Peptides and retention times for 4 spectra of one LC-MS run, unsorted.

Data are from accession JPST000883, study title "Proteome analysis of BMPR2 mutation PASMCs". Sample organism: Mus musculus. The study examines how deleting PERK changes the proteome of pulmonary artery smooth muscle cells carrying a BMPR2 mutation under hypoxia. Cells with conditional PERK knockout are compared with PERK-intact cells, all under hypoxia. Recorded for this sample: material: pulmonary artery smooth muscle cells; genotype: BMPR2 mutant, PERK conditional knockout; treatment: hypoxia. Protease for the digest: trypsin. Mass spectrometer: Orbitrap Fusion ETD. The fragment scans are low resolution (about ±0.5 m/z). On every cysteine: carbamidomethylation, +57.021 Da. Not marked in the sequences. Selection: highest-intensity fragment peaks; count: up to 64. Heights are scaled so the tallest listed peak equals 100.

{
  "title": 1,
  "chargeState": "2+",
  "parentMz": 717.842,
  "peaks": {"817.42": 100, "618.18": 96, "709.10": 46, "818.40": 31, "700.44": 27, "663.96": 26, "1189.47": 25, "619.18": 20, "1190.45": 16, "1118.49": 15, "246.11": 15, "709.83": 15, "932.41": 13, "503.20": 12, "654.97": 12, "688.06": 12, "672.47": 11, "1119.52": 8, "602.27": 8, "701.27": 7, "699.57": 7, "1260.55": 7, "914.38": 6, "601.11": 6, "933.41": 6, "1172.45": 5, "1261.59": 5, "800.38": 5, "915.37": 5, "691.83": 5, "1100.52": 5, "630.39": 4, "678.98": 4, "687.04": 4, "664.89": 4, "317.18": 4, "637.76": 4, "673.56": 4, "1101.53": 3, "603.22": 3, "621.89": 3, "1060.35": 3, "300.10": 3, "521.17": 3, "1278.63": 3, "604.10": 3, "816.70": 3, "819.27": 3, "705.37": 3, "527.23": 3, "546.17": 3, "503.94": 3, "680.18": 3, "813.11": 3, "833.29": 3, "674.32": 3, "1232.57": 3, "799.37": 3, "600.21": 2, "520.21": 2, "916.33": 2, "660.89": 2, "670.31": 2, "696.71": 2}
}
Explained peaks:
| m/z | ion |
|---|---|
| 246.11 | y2 |
| 300.10 | b2-NH3 |
| 317.18 | b2 |
| 503.20 | b4 or y4 |
| 600.21 | b5-H2O |
| 601.11 | b5-NH3 |
| 602.27 | y5 |
| 603.22 | y5 iso1 |
| 618.18 | b5 |
| 619.18 | b5 iso1 |
| 637.76 | y11++ |
| 688.06 | b6-NH3 |
| 709.10 | p-H2O++ |
| 709.83 | p-NH3++ |
| 799.37 | y7-H2O |
| 800.38 | y7-NH3 |
| 817.42 | y7 |
| 818.40 | y7 iso1 |
| 833.29 | b7 |
| 932.41 | y8 or b8 |
| 1060.35 | b9 |
| 1100.52 | y10-H2O |
| 1118.49 | y10 |
| 1119.52 | y10 iso1 |
| 1172.45 | b10-NH3 |
| 1189.47 | b10 |
| 1190.45 | b10 iso1 |
| 1232.57 | a11 |
| 1260.55 | b11 |
| 1261.59 | b11 iso1 |
What it could be:
* CRGEDSKVQEAR (99%)
Recorded at 6.1 min

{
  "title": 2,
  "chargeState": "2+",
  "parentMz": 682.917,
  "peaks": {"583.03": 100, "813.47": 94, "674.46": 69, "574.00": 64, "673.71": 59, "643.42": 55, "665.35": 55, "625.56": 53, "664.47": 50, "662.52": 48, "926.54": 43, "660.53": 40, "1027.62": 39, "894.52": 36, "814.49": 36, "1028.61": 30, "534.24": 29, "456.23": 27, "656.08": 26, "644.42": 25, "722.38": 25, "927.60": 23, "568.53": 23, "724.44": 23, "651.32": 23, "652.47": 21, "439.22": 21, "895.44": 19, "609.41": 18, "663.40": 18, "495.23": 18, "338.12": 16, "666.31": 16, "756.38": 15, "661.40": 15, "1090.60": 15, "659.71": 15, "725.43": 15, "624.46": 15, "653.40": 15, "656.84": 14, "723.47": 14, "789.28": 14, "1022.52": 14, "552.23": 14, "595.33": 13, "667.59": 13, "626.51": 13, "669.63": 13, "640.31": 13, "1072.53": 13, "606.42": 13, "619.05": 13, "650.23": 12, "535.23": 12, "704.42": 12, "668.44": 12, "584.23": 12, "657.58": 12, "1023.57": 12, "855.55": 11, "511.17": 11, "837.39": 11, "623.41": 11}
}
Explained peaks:
| m/z | ion |
|---|---|
| 338.12 | b3 |
| 439.22 | b4 |
| 534.24 | b5-H2O |
| 535.23 | b5-H2O iso1 |
| 552.23 | b5 |
| 583.03 | y11++ |
| 609.41 | b6 |
| 643.42 | y6 |
| 644.42 | y6 iso1 |
| 673.71 | p-H2O++ |
| 704.42 | b7-H2O |
| 722.38 | b7 |
| 723.47 | b7 iso1 |
| 756.38 | y7 |
| 813.47 | y8 |
| 814.49 | y8 iso1 |
| 926.54 | y9 |
| 927.60 | y9 iso1 |
| 1027.62 | y10 |
| 1028.61 | y10 iso1 |
| 1072.53 | b11-H2O |
| 1090.60 | b11 |
What it could be:
* SIHTLGLPATVKK (99%)
Recorded at 28.4 min

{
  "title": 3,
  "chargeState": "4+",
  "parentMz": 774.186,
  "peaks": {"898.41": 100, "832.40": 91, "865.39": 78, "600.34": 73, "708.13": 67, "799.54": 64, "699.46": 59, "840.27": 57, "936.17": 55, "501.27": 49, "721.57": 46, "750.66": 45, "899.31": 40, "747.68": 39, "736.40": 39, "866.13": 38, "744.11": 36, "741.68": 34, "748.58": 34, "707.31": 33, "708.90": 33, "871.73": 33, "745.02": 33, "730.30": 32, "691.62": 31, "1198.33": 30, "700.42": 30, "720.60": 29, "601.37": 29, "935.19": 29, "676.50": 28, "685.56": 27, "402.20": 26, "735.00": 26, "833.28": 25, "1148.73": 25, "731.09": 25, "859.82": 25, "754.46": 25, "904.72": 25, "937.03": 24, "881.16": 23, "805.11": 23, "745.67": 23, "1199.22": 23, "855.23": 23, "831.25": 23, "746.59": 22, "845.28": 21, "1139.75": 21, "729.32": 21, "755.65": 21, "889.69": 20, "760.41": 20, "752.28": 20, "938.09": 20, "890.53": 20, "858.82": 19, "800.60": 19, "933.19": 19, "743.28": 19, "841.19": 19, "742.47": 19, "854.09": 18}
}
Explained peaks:
| m/z | ion |
|---|---|
| 402.20 | y3 |
| 501.27 | y4 |
| 600.34 | y5 |
| 601.37 | y5 iso1 |
| 691.62 | y13++ |
| 699.46 | y6 |
| 700.42 | y6 iso1 |
| 735.00 | b15-H2O++ |
| 744.11 | b15++ |
| 840.27 | y16++ |
| 889.69 | y17++ |
| 904.72 | y26+++ |
| 935.19 | b18++ |
| 1139.75 | b23-H2O++ |
| 1148.73 | b23++ |
| 1198.33 | b24++ |
What it could be:
* VALVASESTDLETVALLRPDGSAVVVVLNR (99%)
Recorded at 114.0 min

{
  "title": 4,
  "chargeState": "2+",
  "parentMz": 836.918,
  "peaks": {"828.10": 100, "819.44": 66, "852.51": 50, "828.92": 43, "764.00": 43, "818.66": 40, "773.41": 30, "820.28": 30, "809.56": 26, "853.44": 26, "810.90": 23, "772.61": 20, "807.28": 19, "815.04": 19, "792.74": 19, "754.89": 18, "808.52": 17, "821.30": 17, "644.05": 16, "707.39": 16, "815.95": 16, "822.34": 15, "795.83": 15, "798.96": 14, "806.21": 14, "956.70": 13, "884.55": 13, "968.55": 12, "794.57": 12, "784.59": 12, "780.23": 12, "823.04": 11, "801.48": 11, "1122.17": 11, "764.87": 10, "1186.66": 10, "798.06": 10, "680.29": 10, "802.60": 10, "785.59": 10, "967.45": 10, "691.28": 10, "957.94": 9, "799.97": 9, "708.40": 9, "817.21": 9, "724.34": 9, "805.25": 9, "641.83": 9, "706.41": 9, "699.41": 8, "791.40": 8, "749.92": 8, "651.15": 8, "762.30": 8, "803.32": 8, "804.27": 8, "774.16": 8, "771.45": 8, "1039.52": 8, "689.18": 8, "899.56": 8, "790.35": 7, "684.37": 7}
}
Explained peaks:
| m/z | ion |
|---|---|
| 644.05 | y11++ |
| 706.41 | b7 |
| 764.00 | b14++ |
| 772.61 | y14++ |
| 803.32 | b8-H2O |
| 828.10 | p-H2O++ |
| 852.51 | y7 |
| 853.44 | y7 iso1 |
| 967.45 | y8 |
What it could be:
* EGAETFADHREGILK (99%)
Recorded at 29.1 min